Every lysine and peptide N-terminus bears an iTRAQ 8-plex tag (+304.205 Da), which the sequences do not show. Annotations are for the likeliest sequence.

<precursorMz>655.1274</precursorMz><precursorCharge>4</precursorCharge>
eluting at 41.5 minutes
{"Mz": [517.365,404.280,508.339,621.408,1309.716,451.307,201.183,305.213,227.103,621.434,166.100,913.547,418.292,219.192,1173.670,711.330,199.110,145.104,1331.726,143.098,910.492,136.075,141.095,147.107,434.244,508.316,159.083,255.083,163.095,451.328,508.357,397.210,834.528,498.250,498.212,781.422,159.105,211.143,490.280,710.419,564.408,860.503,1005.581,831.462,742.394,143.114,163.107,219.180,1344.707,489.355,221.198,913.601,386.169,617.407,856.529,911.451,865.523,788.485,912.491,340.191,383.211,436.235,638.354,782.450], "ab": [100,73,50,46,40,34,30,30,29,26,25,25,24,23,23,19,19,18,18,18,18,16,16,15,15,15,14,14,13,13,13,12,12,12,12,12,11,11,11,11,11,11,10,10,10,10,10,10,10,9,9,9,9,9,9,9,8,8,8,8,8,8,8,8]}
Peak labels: {"imm. Y": 136.075, "tag ion": 305.213, "b1": 404.280, "y2": 508.339, "b2": 517.365, "y3": 621.434, "y5": 834.528, "b5": 856.529, "b8": 1173.670, "y10": 1331.726}
Sequence: VIPLEGPYIPEVGDNVLGK
ID confidence: very likely, 90%
Intensity explained: 31%
Cleavages seen: 8 of 18
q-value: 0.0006
Source protein: Exosome complex component Rrp4 (rrp4, A0A097QTB7)
Protein positions: 53-71
Protein's organism: Thermococcus eurythermalis
Neutral mass: 2616.480 Da
Order taken from the database: P3-E5, G6-Y8, P10-D14, N15-V16, G18-K19

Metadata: The biological source of the sample is Thermococcus eurythermalis. Experimental condition: strain: A501; material: cells; medium: Thermococcales rich medium; genome: CP008887-CP008888. Digested with trypsin. Run on TripleTOF 5600.